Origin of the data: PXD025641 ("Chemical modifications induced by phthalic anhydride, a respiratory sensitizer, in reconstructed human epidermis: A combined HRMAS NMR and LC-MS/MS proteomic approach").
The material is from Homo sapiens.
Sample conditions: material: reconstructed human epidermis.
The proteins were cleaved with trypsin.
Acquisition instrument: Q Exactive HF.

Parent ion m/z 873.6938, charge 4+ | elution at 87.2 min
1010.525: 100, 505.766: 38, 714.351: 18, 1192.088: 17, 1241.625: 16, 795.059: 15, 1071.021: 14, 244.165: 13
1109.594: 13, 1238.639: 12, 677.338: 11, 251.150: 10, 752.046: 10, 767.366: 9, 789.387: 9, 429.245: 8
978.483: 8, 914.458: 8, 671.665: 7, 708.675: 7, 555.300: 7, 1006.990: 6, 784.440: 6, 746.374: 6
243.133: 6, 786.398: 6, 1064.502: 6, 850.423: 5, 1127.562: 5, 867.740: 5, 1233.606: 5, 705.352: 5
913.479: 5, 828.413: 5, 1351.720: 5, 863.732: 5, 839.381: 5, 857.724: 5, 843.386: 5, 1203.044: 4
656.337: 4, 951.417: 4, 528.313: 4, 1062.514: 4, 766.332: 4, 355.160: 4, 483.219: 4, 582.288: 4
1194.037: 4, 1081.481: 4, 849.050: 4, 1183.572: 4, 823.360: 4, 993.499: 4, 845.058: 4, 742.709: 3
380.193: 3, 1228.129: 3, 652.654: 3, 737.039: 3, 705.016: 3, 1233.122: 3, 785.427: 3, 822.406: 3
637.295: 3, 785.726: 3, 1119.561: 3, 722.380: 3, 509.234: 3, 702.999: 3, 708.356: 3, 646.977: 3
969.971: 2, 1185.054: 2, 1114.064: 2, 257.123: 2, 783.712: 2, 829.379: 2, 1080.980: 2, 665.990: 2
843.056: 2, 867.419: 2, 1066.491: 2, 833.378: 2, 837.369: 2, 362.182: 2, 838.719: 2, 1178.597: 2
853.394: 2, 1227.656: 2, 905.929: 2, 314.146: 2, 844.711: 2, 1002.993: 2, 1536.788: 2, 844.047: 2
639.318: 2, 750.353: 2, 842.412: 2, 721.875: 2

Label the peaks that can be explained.
mz,ion
244.17,y(2) +PK
429.25,y(4) +GQ
528.31,y(5) +V
913.48,y(8) +EQQ
1010.53,y(9) +P
505.77,y(9)^2
1109.59,y(10) +V
555.30,y(10)^2
1238.64,y(11) +E
1351.72,y(12) +L
1536.79,y(14) +GQ
251.15,b(2) +HL
380.19,b(3) +E
509.23,b(4) +E
637.30,b(5) +Q
766.33,b(6) +E
823.36,b(7) +G
951.42,b(8) +Q
1064.50,b(9) +L
721.88,b(12)^2 +KHL
786.40,b(13)^2 +E
850.42,b(14)^2 +Q
914.46,b(15)^2 +Q
978.48,b(16)^2 +Q
652.65,b(16)^3
1006.99,b(17)^2 +G
671.67,b(17)^3
1071.02,b(18)^2 +Q
714.35,b(18)^3
1127.56,b(19)^2 +L
752.05,b(19)^3
1192.09,b(20)^2 +E
795.06,b(20)^3
1241.63,b(21)^2 +V
993.50,y(9)-17
362.18,b(3)-18
969.97,b(16)-17^2
1062.51,b(18)-17^2
1183.57,b(20)-17^2
243.13,internal-LE
257.12,internal-QQ
314.15,internal-QQG
355.16,internal-PEQ
483.22,internal-PEQQ
582.29,internal-PEQQV
722.38,b(12)^2 M+1

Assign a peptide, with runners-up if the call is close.
HLEEQEGQLKHLEQQQGQLEVPEQQVGQPK
How sure: confident, 99%
Other contenders: none in contention